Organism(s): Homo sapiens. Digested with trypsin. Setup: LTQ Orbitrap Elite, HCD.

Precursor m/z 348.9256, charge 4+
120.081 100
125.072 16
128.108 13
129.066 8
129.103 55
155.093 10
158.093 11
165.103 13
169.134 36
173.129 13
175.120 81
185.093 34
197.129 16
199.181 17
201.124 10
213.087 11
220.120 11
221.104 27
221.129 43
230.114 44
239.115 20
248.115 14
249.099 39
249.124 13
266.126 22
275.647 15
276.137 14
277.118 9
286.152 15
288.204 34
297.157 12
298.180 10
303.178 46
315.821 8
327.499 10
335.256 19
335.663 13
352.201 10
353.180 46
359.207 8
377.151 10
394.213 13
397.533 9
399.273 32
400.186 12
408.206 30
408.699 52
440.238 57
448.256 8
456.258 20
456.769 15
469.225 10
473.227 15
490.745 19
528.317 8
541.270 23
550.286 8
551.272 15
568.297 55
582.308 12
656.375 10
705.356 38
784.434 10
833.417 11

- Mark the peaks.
  y1 +R = 175.120; y2 +Q = 303.178; y3 +H = 440.238; y4 +Q = 568.297; y5 +H = 705.356; y5 2+ = 353.180; y6 +Q = 833.417; y7 2+ +F = 490.745; y7 3+ = 327.499; y8 2+ +T = 541.270; b2 +DP = 213.087; y1-NH3 = 158.093; y2-NH3 = 286.152; y4-H2O = 550.286; y4-NH3 = 551.272; y4-NH3 2+ = 276.137; y6-NH3 2+ = 408.699; a2 = 185.093; internal PV-CO = 169.134; internal VT-CO = 173.129; internal PV = 197.129; internal VT = 201.124; internal TF-CO = 221.129; internal TF = 249.124; internal QH = 266.126; internal PVT = 298.180; F immonium = 120.081

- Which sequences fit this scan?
  DPVTFQHQHQR, 0.99

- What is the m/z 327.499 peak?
  You are looking at y7 3+ at m/z 327.499, which corresponds to the last 7 residues (FQHQHQR), charge 3+.

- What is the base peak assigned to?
  That peak, m/z 120.081, is F immonium: the immonium ion of phenylalanine.